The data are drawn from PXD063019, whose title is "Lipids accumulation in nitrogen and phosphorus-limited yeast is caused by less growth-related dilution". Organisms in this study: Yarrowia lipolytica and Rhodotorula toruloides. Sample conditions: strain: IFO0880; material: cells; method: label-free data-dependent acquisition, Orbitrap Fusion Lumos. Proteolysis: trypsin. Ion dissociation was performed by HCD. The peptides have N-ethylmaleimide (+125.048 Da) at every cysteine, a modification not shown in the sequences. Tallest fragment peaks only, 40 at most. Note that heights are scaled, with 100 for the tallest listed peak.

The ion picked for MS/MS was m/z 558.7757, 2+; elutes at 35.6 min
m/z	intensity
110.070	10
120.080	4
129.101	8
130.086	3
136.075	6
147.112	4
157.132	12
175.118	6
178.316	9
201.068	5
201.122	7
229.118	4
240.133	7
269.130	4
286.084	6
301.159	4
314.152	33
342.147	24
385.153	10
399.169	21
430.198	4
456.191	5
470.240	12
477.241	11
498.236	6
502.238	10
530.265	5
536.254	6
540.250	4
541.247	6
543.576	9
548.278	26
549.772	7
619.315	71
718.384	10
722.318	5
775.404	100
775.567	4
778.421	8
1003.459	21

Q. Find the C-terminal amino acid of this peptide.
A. R (arginine).

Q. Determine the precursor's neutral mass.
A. By the relation M = (m/z − 1.00728) × 2, M is 1115.537 Da.

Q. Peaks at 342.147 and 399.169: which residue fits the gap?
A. The spacing comes out at 57.022. That corresponds to glycine (G), residue mass 57.021.

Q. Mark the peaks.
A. y(1) 175.118; int. CG 286.084; y(6)-H2O^2 301.159; a(2) 314.152; b(2) 342.147; int. CGV 385.153; b(3) 399.169; int. CGVA 456.191; a(4) 470.240; y(4) 477.241; b(4) 498.236; y(9)^2 502.238; y(5)-H2O 530.265; y(5) 548.278; precursor-H2O^2 549.772; y(6) 619.315; y(7) 718.384; y(8) 775.404; y(9) 1003.459

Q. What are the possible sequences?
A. LCGVAASQSR - 99%

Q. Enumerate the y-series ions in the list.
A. y1, y4, y5, y6, y7, y8 and y9.

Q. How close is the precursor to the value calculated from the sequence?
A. Using the theoretical m/z of 558.7769, one obtains an error of -2.2 ppm.

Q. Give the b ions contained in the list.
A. b2, b3 and b4.

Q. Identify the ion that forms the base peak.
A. The m/z 775.404 peak is y(8), meaning the last 8 residues (GVAASQSR), charge 1+.